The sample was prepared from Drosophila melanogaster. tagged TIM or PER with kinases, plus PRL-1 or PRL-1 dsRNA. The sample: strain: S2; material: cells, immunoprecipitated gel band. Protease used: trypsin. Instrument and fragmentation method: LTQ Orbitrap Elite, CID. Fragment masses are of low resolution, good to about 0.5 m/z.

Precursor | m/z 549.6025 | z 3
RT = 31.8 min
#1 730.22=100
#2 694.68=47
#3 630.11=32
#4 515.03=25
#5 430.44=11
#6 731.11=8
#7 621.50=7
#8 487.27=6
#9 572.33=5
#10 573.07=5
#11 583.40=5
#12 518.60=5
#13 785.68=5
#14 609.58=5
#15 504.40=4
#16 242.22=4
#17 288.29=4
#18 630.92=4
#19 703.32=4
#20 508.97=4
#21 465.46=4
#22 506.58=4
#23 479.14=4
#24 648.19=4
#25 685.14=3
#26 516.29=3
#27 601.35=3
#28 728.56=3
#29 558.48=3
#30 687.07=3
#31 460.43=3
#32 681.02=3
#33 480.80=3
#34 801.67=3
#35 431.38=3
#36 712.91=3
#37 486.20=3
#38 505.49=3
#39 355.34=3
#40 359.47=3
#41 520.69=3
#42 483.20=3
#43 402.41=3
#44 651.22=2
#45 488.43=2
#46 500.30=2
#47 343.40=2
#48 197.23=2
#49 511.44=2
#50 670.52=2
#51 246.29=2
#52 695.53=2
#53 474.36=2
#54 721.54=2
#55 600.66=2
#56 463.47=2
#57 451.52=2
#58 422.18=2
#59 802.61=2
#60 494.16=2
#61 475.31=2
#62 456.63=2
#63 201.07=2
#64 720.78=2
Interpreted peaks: 246.29: y2; 430.44: y4; 431.38: y4 M+1; 515.03: y9^2; 558.48: y5; 630.11: y11^2; 694.68: y12^2; 730.22: y13^2
Suggested sequence: STAEDDVKDQQAIAR
Estimated probability: 0.99
Mods: none
Precursor mass error: -3.1 ppm